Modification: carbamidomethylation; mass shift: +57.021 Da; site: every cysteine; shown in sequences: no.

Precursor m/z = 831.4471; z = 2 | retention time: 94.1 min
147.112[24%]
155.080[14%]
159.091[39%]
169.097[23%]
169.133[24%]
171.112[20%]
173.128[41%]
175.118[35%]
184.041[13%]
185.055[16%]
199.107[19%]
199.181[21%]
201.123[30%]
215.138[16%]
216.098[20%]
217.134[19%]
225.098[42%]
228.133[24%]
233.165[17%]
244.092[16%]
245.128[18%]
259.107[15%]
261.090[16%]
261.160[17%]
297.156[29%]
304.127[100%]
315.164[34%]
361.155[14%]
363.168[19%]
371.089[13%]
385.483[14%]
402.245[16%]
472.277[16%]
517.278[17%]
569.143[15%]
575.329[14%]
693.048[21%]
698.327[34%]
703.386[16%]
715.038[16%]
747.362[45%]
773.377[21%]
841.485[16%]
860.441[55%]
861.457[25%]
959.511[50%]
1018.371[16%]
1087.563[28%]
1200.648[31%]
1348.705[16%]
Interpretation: VSQFLQVLETDLNR
Conf.: 0.99
Lower-ranked matches: none
Chemical formula: C73H120N20O24 | Share of listed intensity explained: 31% | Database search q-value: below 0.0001 | Protein: Conserved oligomeric Golgi complex subunit 8 (COG8, Q2TBH9) | Residues: 329-342 | Species: Bos taurus | Measured neutral mass: 1660.880 Da | Order not shown by the fragments: V1-Q3, E9-T10, L12-N13
Assignments:
b2-H2O: 169.097
y1: 175.118
b3-H2O: 297.156
b3: 315.164
y3: 402.245
y4: 517.278
b6: 703.386
y6: 747.362
y7: 860.441
y8: 959.511
y9: 1087.563
y10: 1200.648

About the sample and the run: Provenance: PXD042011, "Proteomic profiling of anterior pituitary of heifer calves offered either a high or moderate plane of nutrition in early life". Source organism: Bos taurus. Sample conditions: material: anterior pituitary; time: 21 weeks of age. Proteolysis was carried out with trypsin. Precursors were fragmented using HCD; instrument: Q Exactive HF.